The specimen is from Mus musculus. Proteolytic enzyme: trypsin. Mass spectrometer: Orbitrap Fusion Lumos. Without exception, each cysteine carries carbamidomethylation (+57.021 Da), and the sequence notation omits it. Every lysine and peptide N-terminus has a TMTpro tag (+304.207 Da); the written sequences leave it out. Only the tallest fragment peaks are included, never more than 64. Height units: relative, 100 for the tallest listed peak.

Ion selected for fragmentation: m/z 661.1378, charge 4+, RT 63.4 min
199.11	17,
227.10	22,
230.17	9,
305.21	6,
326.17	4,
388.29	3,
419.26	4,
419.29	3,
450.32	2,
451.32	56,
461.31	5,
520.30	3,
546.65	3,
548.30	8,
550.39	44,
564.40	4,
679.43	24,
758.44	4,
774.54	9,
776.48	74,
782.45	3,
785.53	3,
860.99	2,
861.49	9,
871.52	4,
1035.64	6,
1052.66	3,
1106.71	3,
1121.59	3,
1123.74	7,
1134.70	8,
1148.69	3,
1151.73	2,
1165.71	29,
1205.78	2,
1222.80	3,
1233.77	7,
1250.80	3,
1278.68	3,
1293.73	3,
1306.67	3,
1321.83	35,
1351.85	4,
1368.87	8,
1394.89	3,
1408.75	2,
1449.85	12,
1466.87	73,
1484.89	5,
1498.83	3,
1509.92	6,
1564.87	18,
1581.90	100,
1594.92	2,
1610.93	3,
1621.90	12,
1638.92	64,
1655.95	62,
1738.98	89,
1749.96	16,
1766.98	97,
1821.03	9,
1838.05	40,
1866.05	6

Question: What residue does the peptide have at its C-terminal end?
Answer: K = lysine.

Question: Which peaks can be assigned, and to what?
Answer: 451.32 -> y1 +K | 550.39 -> y2 +V | 679.43 -> y3 +E | 776.48 -> y4 +P | 461.31 -> b1 +R | 1052.66 -> b6 | 1151.73 -> b7 +V | 1250.80 -> b8 +V | 1351.85 -> b9 +T | 1466.87 -> b10 +D | 1581.90 -> b11 +D | 1638.92 -> b12 +G | 1766.98 -> b13 +Q | 1866.05 -> b14 +V | 1035.64 -> b6-NH3 | 1134.70 -> b7-NH3 | 1233.77 -> b8-NH3 | 1449.85 -> b10-NH3 | 1564.87 -> b11-NH3 | 782.45 -> b11-H2O++ | 1621.90 -> b12-NH3 | 1749.96 -> b13-NH3 | 1123.74 -> a7 | 1222.80 -> a8 | 1610.93 -> a12 | 1738.98 -> a13 | 1838.05 -> a14 | 199.11 -> int PE-CO | 227.10 -> int PE | 326.17 -> int VPE | 305.21 -> intact tag

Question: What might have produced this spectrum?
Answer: RPLRPQVVTDDGQVPEVK - 99%

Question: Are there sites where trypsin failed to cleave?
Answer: No missed sites.

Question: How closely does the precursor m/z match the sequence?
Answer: Taking 661.1375 as the calculated m/z, the error equals +0.5 ppm.

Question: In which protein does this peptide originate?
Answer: Adipocyte plasma membrane-associated protein (Apmap, Q9D7N9), residues 11 to 28.